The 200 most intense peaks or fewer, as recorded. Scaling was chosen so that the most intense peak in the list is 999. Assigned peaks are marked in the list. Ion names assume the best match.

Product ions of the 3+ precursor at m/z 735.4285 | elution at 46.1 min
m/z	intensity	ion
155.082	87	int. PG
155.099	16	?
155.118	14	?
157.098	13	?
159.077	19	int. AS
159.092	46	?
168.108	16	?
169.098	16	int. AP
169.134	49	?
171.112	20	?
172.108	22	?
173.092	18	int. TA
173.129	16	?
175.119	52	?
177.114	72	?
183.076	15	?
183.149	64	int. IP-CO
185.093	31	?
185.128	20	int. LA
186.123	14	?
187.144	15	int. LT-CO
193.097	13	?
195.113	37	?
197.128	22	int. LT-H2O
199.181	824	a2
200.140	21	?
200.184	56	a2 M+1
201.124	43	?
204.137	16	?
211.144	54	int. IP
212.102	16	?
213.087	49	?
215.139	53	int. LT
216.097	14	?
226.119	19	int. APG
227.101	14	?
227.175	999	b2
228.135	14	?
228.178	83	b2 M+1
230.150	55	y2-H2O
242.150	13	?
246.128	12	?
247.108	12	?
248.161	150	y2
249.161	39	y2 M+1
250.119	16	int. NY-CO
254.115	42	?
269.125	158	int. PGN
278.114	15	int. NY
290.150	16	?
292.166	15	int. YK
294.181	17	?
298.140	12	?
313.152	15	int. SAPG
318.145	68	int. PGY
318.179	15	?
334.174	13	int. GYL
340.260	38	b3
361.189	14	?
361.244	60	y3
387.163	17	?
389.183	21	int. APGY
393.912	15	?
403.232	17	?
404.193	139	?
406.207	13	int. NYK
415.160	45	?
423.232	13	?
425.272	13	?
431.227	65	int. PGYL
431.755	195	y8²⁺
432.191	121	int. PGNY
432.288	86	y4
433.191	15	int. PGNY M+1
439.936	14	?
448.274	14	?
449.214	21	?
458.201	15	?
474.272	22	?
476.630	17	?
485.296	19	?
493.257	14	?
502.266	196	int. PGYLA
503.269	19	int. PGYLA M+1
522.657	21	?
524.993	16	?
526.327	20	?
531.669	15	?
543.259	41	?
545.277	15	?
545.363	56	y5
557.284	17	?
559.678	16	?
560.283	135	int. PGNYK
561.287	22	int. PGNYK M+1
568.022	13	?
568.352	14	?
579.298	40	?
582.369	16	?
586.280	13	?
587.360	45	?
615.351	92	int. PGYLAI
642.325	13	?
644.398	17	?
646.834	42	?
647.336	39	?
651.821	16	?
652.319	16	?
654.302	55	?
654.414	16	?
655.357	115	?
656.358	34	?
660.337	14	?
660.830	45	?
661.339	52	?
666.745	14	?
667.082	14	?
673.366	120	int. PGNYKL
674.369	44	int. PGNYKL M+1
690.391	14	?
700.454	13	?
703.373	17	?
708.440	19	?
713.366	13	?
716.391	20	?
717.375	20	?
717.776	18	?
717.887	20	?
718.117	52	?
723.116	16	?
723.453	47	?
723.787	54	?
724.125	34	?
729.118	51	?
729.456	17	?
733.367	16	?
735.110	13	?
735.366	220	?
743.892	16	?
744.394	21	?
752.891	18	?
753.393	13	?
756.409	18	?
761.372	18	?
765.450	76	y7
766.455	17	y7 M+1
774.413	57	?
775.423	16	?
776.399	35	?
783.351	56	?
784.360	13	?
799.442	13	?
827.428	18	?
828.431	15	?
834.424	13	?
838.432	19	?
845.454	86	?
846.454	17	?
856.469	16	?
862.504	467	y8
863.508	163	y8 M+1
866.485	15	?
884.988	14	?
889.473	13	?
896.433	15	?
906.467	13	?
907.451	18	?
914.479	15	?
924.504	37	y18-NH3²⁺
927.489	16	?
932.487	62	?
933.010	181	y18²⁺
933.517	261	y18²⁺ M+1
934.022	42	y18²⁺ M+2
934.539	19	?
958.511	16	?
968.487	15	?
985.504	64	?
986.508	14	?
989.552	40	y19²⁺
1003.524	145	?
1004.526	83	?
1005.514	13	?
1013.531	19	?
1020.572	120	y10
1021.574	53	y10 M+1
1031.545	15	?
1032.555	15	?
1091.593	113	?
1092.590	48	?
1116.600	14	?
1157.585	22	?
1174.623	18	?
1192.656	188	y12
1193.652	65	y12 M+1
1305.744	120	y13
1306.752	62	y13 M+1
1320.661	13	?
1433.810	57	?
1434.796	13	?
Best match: LLIPGNYKLTASAPGYLAITK - very strong, 99%
Mods: none
Monoisotopic mass: 2203.2616 Da
Error: +0.9 ppm
Intensity explained: 60%
From protein: Carboxypeptidase E (CPE, P16870)
Neutral mass: 2203.264 Da

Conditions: The origin of the sample is Homo sapiens. Sample conditions: strain: primary adipose-derived stem cells; medium: StemPro E8 serum- and albumin-free medium; time: 24 h preconditioning; method: nanoUPLC C18 reversed phase, Q Exactive Plus, positive mode, label-free. Proteolysis was carried out with trypsin. MS/MS fragmentation: HCD.